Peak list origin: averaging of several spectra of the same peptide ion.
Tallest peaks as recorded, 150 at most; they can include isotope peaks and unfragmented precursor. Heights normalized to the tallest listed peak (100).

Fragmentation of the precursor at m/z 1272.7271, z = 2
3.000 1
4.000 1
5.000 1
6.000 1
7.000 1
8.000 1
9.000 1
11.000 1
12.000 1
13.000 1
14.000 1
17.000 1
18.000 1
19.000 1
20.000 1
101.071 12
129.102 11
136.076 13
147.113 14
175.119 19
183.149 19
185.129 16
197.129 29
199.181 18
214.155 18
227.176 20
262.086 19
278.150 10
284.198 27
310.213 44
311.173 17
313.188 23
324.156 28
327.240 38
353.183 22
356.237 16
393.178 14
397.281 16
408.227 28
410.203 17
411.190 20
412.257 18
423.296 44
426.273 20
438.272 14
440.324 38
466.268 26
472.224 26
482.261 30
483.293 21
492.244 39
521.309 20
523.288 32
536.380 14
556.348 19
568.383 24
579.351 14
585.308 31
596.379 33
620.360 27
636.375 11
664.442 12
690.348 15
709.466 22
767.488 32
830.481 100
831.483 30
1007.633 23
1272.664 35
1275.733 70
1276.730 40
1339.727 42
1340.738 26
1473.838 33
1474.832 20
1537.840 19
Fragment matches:
  101.071 a_2
  129.102 y_1-H2O
  147.113 y_1
  214.155 a_3
  284.198 int(GLL)
  310.213 int(VPI)
  313.188 int(QLA)
  324.156 int(PPE)
  397.281 int(GLLL)
  411.190 int(PPES)
  412.257 int(LANL)
  426.273 int(LQLA)
  472.224 int(PINM[+15.9949])
  556.348 y_5-CH4SO
  568.383 a_6
  579.351 b_6-NH3
  585.308 int(PINM[+15.9949]L)
  596.379 b_6
  709.466 b_7
  830.481 y_7
  831.483 y_7 M+1
  1007.633 b_10
  1275.733 y_12-CH4SO
  1276.730 y_12-CH4SO M+1
  1339.727 y_12
  1340.738 y_12 M+1
  1473.838 y_14-CH4SO
  1474.832 y_14-CH4SO M+1
  1537.840 y_14
Possible peptides:
1. AGLLLQLANLPTPPESVPINM[+15.9949]LVK: fairly confident, 90%
Chemical formula: C116H198N28O33S
Share of listed intensity explained: 53%
Backbone bonds with an ion: 6 of 23
Protein: Biotin synthase (bioB, P12996)
Position in protein: 203-226
Order taken from the database: A1-Q6, A8-L10, P11-T12, P13-V17, P18-V23

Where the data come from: Source organism: Escherichia coli. Spectra were acquired by HCD fragmentation.